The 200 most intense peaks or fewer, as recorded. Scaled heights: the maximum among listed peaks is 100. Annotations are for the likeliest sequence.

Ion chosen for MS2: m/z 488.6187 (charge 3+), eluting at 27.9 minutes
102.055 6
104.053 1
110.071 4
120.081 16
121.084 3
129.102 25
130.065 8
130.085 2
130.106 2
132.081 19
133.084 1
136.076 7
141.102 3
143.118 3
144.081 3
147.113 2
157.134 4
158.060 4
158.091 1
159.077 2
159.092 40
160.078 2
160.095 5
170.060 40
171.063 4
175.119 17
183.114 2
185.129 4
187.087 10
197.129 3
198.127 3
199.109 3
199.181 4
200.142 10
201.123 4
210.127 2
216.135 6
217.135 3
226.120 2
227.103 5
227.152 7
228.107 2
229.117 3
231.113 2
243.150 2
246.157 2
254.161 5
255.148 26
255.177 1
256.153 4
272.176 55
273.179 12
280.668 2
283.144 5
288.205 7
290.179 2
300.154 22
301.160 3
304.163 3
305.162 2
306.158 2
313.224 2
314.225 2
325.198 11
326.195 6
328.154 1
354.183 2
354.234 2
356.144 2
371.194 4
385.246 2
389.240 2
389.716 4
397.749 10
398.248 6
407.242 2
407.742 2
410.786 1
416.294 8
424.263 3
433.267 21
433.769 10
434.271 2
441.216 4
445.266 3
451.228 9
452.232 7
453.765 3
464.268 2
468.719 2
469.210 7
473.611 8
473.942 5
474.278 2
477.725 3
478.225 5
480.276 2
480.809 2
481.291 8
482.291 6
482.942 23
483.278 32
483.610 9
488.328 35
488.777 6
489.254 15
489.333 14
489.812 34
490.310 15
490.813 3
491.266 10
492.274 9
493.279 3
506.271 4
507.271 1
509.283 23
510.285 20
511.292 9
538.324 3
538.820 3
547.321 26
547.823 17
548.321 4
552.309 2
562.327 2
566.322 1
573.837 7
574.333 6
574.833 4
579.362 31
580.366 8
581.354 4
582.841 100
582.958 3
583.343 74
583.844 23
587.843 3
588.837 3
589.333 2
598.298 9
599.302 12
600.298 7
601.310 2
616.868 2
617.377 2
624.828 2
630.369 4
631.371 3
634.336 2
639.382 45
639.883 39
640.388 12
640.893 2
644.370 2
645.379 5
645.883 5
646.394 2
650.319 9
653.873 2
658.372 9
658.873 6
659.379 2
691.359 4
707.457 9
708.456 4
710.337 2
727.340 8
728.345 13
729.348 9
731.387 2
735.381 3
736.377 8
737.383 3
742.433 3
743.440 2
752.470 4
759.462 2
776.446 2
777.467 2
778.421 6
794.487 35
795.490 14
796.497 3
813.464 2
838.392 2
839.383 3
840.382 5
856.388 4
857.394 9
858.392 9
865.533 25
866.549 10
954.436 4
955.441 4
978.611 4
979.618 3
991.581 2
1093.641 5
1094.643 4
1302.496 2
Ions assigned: 136.08 is imm Y, 157.13 is internal IA-CO, 158.09 is y1-NH3+, 159.08 is internal AS, 159.09 is imm W, 160.10 is imm W M+1, 175.12 is y1+, 185.13 is internal IA, 200.14 is y3-NH3++, 201.12 is internal DL-CO, 216.14 is internal SK, 229.12 is internal DL, 272.18 is a2+, 273.18 is a2+ M+1, 288.21 is y2+, 290.18 is y4++, 300.15 is internal IAD, 301.16 is internal IAD M+1, 354.23 is y5++, 371.19 is internal ADLA, 389.24 is y6-NH3++, 397.75 is y6++, 398.25 is y6++ M+1, 416.29 is y3+, 424.26 is y7-H2O++, 433.27 is y7++, 433.77 is y7++ M+1, 434.27 is y7++ M+2, 480.81 is y8-H2O++, 481.29 is y8-NH3++, 482.94 is p-NH3+++, 483.28 is p-NH3+++ M+1, 483.61 is p-NH3+++ M+2, 538.32 is y9-H2O++, 538.82 is y9-NH3++, 547.32 is y9++, 547.82 is y9++ M+1, 548.32 is y9++ M+2, 562.33 is y4-NH3+, 573.84 is y10-H2O++, 579.36 is y4+, 580.37 is y4+ M+1, 582.84 is y10++, 583.34 is y10++ M+1, 583.84 is y10++ M+2, 630.37 is y11-H2O++, 639.38 is y11++, 639.88 is y11++ M+1, 640.39 is y11++ M+2, 640.89 is y11++ M+3, 645.38 is b11++, 645.88 is b11++ M+1, 707.46 is y5+, 708.46 is y5+ M+1, 777.47 is y6-NH3+, 794.49 is y6+, 795.49 is y6+ M+1, 796.50 is y6+ M+2, 865.53 is y7+, 978.61 is y8+, 979.62 is y8+ M+1, 1093.64 is y9+, 1094.64 is y9+ M+1
Top candidate: WIADLASKYKIR
P(correct): 0.99
PTMs: none | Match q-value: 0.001 | Species: Akkermansia muciniphila | Order not fixed by the main ion series: none
Probably mixed in: RPAPSPEEFFER/3 at m/z 487.91, with 254.16 is b2+, 304.16 is y2+, 325.20 is b3+, 451.23 is y3+, 509.28 is b5+, 598.30 is y4+, 727.34 is y5+, 735.38 is b7+, 856.39 is y6+

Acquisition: The sample comes from Akkermansia muciniphila ATCC BAA-835. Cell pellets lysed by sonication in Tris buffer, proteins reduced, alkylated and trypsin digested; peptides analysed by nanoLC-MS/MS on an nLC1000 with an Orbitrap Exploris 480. Sample details: strain: MucT (ATCC BAA-835); material: cells; medium: basal medium; treatment: vehicle control; time: 12 h. The digesting enzyme was trypsin. For these measurements the instrument was Orbitrap Exploris 480 and fragmentation was done by HCD.